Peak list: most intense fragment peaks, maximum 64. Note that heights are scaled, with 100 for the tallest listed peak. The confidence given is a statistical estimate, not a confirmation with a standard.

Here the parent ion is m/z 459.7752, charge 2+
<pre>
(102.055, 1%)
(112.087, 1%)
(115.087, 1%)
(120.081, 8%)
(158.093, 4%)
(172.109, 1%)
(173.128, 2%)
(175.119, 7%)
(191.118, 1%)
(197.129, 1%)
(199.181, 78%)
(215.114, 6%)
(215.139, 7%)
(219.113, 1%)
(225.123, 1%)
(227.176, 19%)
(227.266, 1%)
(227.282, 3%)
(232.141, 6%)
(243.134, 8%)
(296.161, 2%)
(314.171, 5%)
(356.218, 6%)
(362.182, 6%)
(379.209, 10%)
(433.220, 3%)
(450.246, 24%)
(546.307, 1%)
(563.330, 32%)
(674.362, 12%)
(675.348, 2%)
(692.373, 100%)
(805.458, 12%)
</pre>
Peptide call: LIELAFGR
Confidence in the match: 99%
Mods: none
Theoretical neutral mass: 917.5335 Da
Mass error: +2.6 ppm
Explained intensity: 97%
Backbone bonds with an ion: 7 of 7
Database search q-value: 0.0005
Identified fragments:
<pre>
(102.055, 1%) (Imm-E)
(112.087, 1%) (Imm-R-NH3)
(115.087, 1%) (unknown)
(120.081, 8%) (Imm-F)
(158.093, 4%) (y1-NH3+)
(172.109, 1%) (unknown)
(173.128, 2%) (unknown)
(175.119, 7%) (y1+)
(191.118, 1%) (AF-CO internal)
(197.129, 1%) (unknown)
(199.181, 78%) (a2+)
(215.114, 6%) (y2-NH3+)
(215.139, 7%) (IE-CO internal)
(219.113, 1%) (AF internal)
(225.123, 1%) (IE-H2O internal)
(227.176, 19%) (b2+)
(227.266, 1%) (unknown)
(227.282, 3%) (unknown)
(232.141, 6%) (y2+)
(243.134, 8%) (IE internal)
(296.161, 2%) (ELA-H2O internal)
(314.171, 5%) (ELA internal)
(356.218, 6%) (b3+)
(362.182, 6%) (y3-NH3+)
(379.209, 10%) (y3+)
(433.220, 3%) (y4-NH3+)
(450.246, 24%) (y4+)
(546.307, 1%) (y5-NH3+)
(563.330, 32%) (y5+)
(674.362, 12%) (y6-H2O+)
(675.348, 2%) (y6-NH3+)
(692.373, 100%) (y6+)
(805.458, 12%) (y7+)
</pre>

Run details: Proteolysis was carried out with trypsin. The fragments were produced by HCD.